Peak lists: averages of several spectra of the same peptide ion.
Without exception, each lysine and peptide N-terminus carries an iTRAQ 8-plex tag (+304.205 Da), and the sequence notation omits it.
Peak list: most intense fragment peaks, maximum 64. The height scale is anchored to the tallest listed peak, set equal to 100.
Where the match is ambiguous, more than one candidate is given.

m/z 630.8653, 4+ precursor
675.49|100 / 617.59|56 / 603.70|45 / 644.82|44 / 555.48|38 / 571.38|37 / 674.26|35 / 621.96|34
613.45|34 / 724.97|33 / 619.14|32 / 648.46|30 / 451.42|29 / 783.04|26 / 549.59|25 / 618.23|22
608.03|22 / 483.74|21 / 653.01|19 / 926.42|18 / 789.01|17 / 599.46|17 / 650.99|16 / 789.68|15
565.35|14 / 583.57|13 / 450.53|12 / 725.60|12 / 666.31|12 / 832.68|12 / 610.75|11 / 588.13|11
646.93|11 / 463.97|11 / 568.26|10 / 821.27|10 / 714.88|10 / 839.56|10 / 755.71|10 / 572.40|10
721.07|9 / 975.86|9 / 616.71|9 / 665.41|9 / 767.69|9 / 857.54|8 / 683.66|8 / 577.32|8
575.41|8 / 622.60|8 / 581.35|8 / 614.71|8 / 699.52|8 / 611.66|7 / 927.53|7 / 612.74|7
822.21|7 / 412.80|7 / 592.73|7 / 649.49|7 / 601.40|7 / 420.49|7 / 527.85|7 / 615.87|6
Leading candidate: KGEEIAIVQSGTQPIWR
Confidence: 0.99
Calculated mass: 2519.4321 Da
Bond coverage: 8 of 16
Taxon: Arabidopsis thaliana
Order taken from the database: K1-I5, G11-T12, P14-R17
Identified fragments:
675.49	b7^2
571.38	y4
724.97	b8^2
619.14	b6^2
789.01	b9^2
583.57	b5^2
832.68	b10^2
572.40	y4+i
975.86	b13^2
857.54	y7
699.52	y5
527.85	y9-H2O^2

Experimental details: Material from Arabidopsis thaliana was analysed. Precursors were fragmented using CID. Fragment m/z values are accurate only to about 0.5.